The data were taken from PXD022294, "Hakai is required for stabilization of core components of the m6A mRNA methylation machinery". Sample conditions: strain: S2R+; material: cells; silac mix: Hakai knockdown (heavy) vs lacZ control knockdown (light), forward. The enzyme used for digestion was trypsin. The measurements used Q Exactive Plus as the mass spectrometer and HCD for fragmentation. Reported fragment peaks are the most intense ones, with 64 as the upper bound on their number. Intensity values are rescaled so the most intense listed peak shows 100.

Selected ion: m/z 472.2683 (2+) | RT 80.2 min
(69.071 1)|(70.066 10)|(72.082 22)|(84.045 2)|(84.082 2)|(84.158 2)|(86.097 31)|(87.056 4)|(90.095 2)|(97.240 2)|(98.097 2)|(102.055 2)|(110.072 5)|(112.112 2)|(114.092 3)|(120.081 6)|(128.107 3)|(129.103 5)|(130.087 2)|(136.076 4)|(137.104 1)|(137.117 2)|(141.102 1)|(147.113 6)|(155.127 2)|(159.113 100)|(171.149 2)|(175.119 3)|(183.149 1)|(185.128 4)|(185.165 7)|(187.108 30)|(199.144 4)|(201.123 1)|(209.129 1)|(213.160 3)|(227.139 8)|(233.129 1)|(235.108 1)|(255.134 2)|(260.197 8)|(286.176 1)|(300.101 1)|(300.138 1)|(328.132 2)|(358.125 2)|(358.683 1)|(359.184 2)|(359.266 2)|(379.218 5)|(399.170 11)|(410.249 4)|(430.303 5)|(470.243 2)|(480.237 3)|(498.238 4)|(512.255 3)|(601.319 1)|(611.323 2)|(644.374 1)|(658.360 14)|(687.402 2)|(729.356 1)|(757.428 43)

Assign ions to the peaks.
  72.08 V immonium
  84.08 K-NH3 immonium
  86.10 L/I immonium
  129.10 y1-H2O
  130.09 y1-NH3
  147.11 y1
  159.11 a2
  171.15 int. VV-CO
  185.17 int. VL-CO
  187.11 b2
  199.14 int. VV
  213.16 int. VL
  260.20 y2
  286.18 b3
  300.10 int. C(nem)A
  300.14 int. VC(nem)-CO
  328.13 int. VC(nem)
  359.27 y3
  379.22 y6++
  399.17 int. VC(nem)A
  430.30 y4
  498.24 int. VVC(nem)A
  512.26 int. C(nem)AVL
  658.36 y5
  757.43 y6

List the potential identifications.
SVVC(nem)AVLK (0.99)